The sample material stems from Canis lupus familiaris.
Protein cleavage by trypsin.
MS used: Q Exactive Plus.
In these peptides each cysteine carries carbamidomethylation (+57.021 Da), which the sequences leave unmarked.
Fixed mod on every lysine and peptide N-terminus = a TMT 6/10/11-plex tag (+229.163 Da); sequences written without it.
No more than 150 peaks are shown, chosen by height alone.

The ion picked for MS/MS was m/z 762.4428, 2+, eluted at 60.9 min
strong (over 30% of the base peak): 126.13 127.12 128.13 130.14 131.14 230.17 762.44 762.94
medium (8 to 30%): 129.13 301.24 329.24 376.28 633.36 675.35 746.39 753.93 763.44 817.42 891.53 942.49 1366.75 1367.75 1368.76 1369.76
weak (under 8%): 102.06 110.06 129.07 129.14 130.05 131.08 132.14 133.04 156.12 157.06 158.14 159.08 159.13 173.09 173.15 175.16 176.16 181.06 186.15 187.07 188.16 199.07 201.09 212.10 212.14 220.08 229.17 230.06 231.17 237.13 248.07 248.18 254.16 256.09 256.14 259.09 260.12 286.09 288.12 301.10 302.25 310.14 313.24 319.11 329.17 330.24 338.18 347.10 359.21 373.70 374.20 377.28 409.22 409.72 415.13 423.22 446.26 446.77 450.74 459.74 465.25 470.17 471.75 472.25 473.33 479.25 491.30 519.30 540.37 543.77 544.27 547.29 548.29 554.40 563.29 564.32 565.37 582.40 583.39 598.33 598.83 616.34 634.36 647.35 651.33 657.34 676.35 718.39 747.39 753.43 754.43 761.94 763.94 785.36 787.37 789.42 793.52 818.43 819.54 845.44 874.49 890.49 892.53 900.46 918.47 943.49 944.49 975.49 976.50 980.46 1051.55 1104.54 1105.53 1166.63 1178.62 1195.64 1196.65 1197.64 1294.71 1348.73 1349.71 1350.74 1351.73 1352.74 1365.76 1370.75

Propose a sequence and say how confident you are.
  VPRPPDCPK (very high)

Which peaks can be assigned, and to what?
[(376.28, "y1"), (473.33, "y2"), (633.36, "y3"), (845.44, "y5"), (423.22, "y5(2+)"), (942.49, "y6"), (471.75, "y6(2+)"), (1195.64, "y8"), (598.33, "y8(2+)"), (329.24, "b1"), (582.40, "b3"), (891.53, "b6"), (446.26, "b6(2+)"), (1051.55, "b7"), (616.34, "y3-NH3"), (1178.62, "y8-NH3"), (565.37, "b3-NH3"), (874.49, "b6-NH3"), (301.24, "a1"), (554.40, "a3"), (753.43, "parent-H2O(2+)"), (753.93, "parent-NH3(2+)"), (762.44, "parent(2+)"), (310.14, "int(PPD)"), (470.17, "int(PPDC)"), (563.29, "int(PRPPD)"), (133.04, "C(cam) immonium"), (230.17, "intact tag"), (126.13, "reporter"), (127.12, "reporter"), (128.13, "reporter"), (129.13, "reporter"), (129.14, "reporter"), (130.14, "reporter"), (131.14, "reporter"), (132.14, "reporter M+1"), (231.17, "intact tag M+1"), (302.25, "a1 M+1"), (330.24, "b1 M+1"), (377.28, "y1 M+1"), (446.77, "b6(2+) M+1"), (472.25, "y6(2+) M+1"), (583.39, "b3 M+1"), (598.83, "y8(2+) M+1"), (634.36, "y3 M+1"), (754.43, "parent-NH3(2+) M+1"), (762.94, "parent(2+) M+1"), (763.44, "parent(2+) M+2"), (763.94, "parent(2+) M+3"), (892.53, "b6 M+1"), (943.49, "y6 M+1"), (944.49, "y6 M+2"), (1196.65, "y8 M+1")]

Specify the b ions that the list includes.
b1, b3, b6 and b7.

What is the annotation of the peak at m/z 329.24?
For m/z 329.24, the assignment is b1: the first residue (V), charge 1+.